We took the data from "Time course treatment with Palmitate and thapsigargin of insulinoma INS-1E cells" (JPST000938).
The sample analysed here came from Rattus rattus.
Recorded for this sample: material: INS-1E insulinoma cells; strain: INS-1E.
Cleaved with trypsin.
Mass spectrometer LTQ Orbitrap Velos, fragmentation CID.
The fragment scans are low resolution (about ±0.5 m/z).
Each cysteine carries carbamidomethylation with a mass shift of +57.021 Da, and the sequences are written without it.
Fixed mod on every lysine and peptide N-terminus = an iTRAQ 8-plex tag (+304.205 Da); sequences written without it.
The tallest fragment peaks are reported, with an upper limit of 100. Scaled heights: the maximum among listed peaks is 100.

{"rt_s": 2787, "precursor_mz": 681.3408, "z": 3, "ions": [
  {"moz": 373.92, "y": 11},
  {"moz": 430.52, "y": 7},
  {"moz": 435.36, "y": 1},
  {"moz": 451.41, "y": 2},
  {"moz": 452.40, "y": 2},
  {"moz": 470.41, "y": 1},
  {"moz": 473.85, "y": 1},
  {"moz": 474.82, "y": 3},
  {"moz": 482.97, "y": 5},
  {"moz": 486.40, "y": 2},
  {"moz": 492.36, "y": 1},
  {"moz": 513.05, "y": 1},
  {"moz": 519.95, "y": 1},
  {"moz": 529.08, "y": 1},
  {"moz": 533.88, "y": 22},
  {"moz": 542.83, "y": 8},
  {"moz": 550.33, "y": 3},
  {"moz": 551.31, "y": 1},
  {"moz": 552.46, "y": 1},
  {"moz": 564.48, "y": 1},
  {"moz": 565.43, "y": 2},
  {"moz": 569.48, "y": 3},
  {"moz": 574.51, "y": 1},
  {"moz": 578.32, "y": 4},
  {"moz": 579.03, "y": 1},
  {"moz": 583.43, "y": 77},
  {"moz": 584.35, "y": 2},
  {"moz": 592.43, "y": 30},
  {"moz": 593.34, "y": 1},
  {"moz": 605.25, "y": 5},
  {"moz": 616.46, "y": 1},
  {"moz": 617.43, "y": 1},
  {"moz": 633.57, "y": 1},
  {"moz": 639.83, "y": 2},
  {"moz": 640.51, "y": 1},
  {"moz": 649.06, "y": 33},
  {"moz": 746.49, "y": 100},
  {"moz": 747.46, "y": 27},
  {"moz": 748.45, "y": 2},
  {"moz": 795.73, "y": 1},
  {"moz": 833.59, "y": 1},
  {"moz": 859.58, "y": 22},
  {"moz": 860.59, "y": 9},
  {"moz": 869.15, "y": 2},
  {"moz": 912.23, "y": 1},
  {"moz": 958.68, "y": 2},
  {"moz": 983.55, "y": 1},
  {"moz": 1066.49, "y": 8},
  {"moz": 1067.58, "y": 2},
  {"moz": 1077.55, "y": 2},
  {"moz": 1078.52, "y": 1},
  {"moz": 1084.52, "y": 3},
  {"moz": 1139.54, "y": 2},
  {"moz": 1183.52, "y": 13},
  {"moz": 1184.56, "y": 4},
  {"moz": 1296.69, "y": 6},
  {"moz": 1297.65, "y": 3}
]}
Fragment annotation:
- y6, 746.49
- b8-H2O++, 583.43
- b9++, 649.06
- b8++, 592.43
- y6 iso1, 747.46
- b7-H2O++, 533.88
- y7, 859.58
- b8, 1183.52
- y6++, 373.92
- y7 iso1, 860.59
- b7++, 542.83
- b7-H2O, 1066.49
- y7++, 430.52
- b9, 1296.69
- b8 iso1, 1184.56
- y4, 550.33
- b7, 1084.52
- b9 iso1, 1297.65
- b9-H2O++, 639.83
- y8, 958.68
- b7-H2O iso1, 1067.58
- y4 iso1, 551.31
Assignment: GAEEM[Dioxidation]ETVIPVDIM[Oxidation]R
Confidence in the match: likely
Also possible: GAEEM[Dioxidation]ETVIP[Oxidation]VDIMR (unlikely)
Same sequence; the site is what is uncertain.
Protein match: Parkinson disease protein 7 homolog (Park7, O88767)
Measured neutral mass: 2041.001 Da